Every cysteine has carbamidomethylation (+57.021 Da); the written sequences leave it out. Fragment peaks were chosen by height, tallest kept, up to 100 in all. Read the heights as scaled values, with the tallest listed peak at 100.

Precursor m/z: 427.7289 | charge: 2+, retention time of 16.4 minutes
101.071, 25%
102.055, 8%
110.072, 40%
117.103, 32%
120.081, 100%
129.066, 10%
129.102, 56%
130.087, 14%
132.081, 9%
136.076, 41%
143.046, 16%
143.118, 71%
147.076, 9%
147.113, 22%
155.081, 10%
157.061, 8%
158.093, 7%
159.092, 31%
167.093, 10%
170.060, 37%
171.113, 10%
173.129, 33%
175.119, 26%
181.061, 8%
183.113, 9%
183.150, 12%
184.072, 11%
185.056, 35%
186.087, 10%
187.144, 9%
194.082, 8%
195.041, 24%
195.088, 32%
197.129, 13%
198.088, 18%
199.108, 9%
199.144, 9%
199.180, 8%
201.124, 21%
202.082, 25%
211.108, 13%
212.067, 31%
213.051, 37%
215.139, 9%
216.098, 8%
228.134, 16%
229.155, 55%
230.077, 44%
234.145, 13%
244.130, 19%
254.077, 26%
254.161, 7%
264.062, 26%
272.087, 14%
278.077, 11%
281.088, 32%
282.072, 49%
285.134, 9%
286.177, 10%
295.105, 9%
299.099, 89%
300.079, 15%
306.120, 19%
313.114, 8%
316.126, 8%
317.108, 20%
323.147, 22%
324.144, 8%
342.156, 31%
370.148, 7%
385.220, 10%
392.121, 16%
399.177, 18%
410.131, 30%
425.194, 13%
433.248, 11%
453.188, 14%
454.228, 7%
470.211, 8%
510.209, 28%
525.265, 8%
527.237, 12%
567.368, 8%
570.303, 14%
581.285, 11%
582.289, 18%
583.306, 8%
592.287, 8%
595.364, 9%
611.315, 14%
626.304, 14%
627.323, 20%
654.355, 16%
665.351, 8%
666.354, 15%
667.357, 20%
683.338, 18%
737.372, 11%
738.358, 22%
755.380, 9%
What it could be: {"VQGHFGPL": 0.90}
Modifications: none | Calculated monoisotopic mass: 853.4446 Da | Mass error: -1.6 ppm | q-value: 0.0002 | Protein's organism: Saccharomyces cerevisiae | Neutral mass: 853.443 Da
What each peak is:
229.155  y2 +PL
286.177  y3 +G
433.248  y4 +F
570.303  y5 +H
627.323  y6 +G
755.380  y7 +Q
228.134  b2 +VQ
626.304  b6
738.358  y7-NH3
211.108  b2-NH3
101.071  Imm-Q
110.072  Imm-H
120.081  Imm-F

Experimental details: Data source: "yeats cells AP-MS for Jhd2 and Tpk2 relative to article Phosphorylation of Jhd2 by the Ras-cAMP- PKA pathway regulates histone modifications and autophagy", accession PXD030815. The sample derives from Saccharomyces cerevisiae. Sample details: material: affinity-purified protein complexes from cell lysate; medium: YPD rich medium; time: grown to OD600 1.0; extract: anti-FLAG or IgG bead affinity purification, on-bead trypsin digest. Enzymatic digestion was performed using trypsin. Instrument: Q Exactive HF, HCD.